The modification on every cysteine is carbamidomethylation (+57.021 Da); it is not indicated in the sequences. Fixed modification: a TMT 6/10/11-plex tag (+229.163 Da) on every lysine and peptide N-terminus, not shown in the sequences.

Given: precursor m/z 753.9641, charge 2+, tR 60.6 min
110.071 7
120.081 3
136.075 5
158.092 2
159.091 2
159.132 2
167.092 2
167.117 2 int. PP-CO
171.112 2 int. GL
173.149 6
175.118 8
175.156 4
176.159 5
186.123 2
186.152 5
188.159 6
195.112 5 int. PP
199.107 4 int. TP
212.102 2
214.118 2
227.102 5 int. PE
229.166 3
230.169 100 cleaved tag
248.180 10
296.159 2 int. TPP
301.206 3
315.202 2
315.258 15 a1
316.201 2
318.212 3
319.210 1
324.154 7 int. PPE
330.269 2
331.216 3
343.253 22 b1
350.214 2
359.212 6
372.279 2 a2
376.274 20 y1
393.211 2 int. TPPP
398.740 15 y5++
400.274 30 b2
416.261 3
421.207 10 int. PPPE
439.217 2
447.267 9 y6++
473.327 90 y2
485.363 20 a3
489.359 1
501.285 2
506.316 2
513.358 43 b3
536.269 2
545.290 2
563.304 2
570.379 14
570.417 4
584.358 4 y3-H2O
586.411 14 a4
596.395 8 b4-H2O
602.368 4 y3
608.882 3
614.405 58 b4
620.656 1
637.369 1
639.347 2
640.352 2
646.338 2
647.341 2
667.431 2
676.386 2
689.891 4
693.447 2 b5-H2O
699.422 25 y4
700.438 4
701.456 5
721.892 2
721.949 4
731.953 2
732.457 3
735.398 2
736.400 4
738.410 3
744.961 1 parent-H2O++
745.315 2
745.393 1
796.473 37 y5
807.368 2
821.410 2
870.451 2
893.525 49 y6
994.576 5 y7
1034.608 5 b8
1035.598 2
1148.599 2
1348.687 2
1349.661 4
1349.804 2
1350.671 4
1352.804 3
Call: LGLTPPPEPK
Confidence: 0.99
Modifications: only the fixed ones; Formula: C65[13C]8H121N13[15N]2O18; Explained intensity: 75%; Cleavages seen: 9 of 9; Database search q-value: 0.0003

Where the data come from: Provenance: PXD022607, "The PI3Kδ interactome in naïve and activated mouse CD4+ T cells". Species: Mus musculus. Experimental condition: material: CD4+ T cell blasts; extract: streptavidin affinity purification; mixed: p110δ-AviTag vs control pull-down, unstimulated vs TCR-stimulated. For digestion, trypsin was used. Tandem mass spectra were obtained on Q Exactive Plus by means of HCD fragmentation.